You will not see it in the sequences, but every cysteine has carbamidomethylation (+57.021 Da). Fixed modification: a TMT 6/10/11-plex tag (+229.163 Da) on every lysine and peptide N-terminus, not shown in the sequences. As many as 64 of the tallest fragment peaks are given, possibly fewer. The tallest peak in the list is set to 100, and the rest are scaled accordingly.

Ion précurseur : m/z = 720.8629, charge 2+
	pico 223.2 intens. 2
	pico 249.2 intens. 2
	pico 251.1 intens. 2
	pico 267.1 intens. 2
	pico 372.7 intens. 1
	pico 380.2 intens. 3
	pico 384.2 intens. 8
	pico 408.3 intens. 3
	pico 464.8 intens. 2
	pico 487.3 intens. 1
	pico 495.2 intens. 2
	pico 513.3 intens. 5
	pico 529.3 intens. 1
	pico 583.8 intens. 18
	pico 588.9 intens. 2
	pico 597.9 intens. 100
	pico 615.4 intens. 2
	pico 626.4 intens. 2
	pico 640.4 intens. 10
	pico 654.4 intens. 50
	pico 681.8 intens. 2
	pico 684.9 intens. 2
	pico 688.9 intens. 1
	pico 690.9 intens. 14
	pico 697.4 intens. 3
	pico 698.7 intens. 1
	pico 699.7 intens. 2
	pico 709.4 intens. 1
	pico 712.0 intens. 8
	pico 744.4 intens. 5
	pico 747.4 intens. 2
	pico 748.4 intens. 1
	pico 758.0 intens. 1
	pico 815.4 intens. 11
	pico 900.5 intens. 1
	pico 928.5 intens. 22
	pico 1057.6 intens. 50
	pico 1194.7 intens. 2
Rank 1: EQQEAIEHID
Probability correct: 0.99
Modified residues: only the fixed ones
Formula: C58[13C]4H98N15[15N]O23
Calculated mass: 1439.7095 Da
Precursor mass error: +1.2 ppm
Share of listed intensity explained: 78%
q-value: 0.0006
Neutral mass: 1439.711 Da
Specificity: one end was not made by the enzyme
Annotated peaks:
384.2	y3
487.3	b2
495.2	y4-H2O
513.3	y4
597.9	b8++
615.4	b3
626.4	y5
654.4	b9++
697.4	y6
712.0	prec-H2O++
744.4	b4
815.4	b5
928.5	b6
1057.6	b7
1194.7	b8

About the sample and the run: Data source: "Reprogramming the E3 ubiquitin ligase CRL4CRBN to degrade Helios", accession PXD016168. This sample is of Homo sapiens origin. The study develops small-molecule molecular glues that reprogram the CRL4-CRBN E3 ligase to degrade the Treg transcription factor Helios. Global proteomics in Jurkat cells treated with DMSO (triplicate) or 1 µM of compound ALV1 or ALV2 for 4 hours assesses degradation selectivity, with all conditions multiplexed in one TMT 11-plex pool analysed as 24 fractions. Proteins were subjected to digestion with trypsin. MS instrument: Orbitrap Fusion Lumos | fragmentation: CID. Fragments were measured at unit resolution, so match them within 0.5 m/z.